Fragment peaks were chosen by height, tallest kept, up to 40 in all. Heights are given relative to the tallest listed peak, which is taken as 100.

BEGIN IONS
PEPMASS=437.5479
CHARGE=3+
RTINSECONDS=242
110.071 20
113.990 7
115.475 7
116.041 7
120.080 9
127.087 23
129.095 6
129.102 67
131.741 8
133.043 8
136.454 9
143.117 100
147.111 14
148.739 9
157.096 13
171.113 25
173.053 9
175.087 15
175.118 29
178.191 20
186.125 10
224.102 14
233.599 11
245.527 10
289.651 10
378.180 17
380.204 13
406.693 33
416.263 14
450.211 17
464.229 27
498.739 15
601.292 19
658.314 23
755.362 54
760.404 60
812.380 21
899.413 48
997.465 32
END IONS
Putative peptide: GLSGPSGPGHMASR
Confidence: near certain
PTMs: none; Formula: C53H87N19O18S; Calculated monoisotopic mass: 1309.6197 Da; Precursor mass error: +1.6 ppm; Neutral mass: 1309.622 Da; Residues whose order the peaks leave open: G1-L2, S3-G4, M11-S13
Peak identities: [(110.071, "immonium H"), (143.117, "a2"), (171.113, "b2"), (175.118, "y1"), (224.102, "y4-NH3++"), (378.180, "y7++"), (406.693, "y8++"), (450.211, "y9++"), (464.229, "y4"), (498.739, "y10++"), (601.292, "y5"), (658.314, "y6"), (755.362, "y7"), (812.380, "y8"), (899.413, "y9")]

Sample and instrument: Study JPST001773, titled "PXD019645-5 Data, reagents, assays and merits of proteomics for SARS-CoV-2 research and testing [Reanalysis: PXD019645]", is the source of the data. Deep-scale proteomes of cell line models used in SARS-CoV-2 research (Calu-3, Caco-2, ACE2-transfected A549, Vero E6) and proteome changes upon viral infection of Vero E6 cells, reanalysed here. Cleaved with trypsin. Instrument | Orbitrap Fusion Lumos.